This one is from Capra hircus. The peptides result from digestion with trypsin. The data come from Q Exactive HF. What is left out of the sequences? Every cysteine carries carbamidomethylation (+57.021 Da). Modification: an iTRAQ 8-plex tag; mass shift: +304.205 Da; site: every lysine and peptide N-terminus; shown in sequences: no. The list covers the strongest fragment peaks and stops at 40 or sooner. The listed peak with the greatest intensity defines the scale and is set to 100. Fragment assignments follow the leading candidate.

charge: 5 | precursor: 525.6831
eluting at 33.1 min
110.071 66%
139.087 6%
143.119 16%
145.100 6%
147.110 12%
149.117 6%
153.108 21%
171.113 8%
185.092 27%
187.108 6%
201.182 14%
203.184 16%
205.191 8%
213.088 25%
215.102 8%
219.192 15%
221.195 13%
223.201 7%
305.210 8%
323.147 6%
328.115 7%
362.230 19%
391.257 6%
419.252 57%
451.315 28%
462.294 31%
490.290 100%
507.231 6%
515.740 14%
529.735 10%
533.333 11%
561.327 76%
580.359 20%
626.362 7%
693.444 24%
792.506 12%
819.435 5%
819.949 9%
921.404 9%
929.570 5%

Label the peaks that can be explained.
451.315 y1+ +K, 580.359 y2+ +E, 693.444 y3+ +L, 792.506 y4+ +V, 929.570 y5+ +H, 626.362 y8++ +HNA, 819.435 y12++, 362.230 b1+ +G, 419.252 b2+ +G, 490.290 b3+ +A, 561.327 b4+ +A, 391.257 a2+, 462.294 a3+, 533.333 a4+, 171.113 int AV, 185.092 int DP-CO, 187.108 int VD-CO, 213.088 int DP, 215.102 int VD, 323.147 int HNA, 110.071 H immonium, 305.210 cleaved tag

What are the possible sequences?
GGAAVDPDSGLEHNAHVLEK, probability 99%

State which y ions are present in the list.
y1, y2, y3, y4, y5, y8 and y12.

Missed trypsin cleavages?
No site was missed.